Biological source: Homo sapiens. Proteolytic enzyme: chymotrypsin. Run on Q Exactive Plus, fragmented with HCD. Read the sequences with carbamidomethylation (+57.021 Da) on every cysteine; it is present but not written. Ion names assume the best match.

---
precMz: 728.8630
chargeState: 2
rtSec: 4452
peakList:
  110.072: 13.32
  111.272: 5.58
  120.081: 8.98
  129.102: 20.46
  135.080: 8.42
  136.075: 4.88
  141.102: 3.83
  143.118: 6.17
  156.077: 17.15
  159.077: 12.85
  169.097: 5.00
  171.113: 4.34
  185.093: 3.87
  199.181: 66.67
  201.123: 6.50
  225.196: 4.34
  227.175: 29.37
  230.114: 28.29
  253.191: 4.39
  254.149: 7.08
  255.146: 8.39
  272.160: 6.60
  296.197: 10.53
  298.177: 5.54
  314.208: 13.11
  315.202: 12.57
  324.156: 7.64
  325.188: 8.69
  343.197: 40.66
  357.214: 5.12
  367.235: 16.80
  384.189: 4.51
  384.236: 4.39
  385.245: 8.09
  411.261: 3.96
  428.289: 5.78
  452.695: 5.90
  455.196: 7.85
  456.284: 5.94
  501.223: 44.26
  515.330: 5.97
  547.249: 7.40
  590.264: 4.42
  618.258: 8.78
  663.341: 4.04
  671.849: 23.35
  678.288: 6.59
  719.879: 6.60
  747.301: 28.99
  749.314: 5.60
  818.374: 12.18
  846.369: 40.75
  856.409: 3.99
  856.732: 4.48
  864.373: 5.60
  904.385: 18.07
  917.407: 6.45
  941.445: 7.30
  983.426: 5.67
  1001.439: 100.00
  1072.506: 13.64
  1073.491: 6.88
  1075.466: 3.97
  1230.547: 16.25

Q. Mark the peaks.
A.
* 110.072 = immonium H
* 136.075 = immonium Y
* 141.102 = internal AP-CO
* 156.077 = y1
* 159.077 = internal SA
* 169.097 = internal AP
* 199.181 = a2
* 201.123 = internal IS
* 227.175 = b2
* 230.114 = internal SAA
* 254.149 = internal ISA-H2O
* 255.146 = y2
* 272.160 = internal ISA
* 296.197 = b3-H2O
* 314.208 = b3
* 324.156 = internal PPE
* 343.197 = internal ISAA
* 367.235 = b4-H2O
* 384.189 = y3
* 385.245 = b4
* 428.289 = a5
* 452.695 = y7^2
* 455.196 = internal PPEM
* 456.284 = b5
* 501.223 = y8^2
* 547.249 = y4
* 618.258 = internal PPEMY
* 678.288 = y5
* 747.301 = internal PPEMYE
* 749.314 = internal PEMYEV
* 904.385 = y7
* 983.426 = y8-H2O
* 1001.439 = y8
* 1230.547 = y11

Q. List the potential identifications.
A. {"LISAAPPEMYEVH": "99%"}

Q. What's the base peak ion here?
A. m/z 1001.439 is identified as y8, representing the last 8 residues (PPEMYEVH), charge 1+.

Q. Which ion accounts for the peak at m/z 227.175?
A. The signal at m/z 227.175 is annotated b2: the first 2 residues (LI), charge 1+.

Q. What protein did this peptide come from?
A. Rho guanine nucleotide exchange factor 2 (ARHGEF2, Q92974), residues 540 to 552.

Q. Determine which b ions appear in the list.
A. b2, b3, b4 and b5.